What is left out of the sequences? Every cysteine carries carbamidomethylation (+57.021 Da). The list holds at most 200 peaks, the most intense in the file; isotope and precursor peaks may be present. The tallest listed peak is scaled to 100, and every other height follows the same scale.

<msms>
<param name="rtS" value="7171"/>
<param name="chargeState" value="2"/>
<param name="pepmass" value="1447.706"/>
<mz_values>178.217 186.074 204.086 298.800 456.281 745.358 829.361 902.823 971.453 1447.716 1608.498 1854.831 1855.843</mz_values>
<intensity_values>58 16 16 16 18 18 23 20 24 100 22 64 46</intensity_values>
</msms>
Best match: LGLTAIQTQNPGFYYQQAAYYAQER (weak, 60%)
Measured neutral mass: 2893.397 Da
What each peak is:
b5 456.281
y8 971.453
p^2 1447.716
y15 1854.831
y15 isotope 1855.843

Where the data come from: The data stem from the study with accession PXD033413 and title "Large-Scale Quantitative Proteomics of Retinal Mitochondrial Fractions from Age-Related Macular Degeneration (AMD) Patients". The biological material was derived from Homo sapiens. Label-free quantitative proteomics of organelle (mitochondria)-enriched fractions of retinal pigment epithelium from human donor eyes, comparing donors without AMD (Minnesota Grading System stage 1) with donors with early AMD (stage 2). The aim is to find dysregulation of the RPE mitochondrial proteome during the transition from healthy aging to early AMD. Conditions of this sample: material: retinal pigment epithelium, organelle-enriched fraction; clinical group: early AMD (Minnesota Grading System stage 2). Digest: trypsin. Instrument | Orbitrap Fusion Lumos.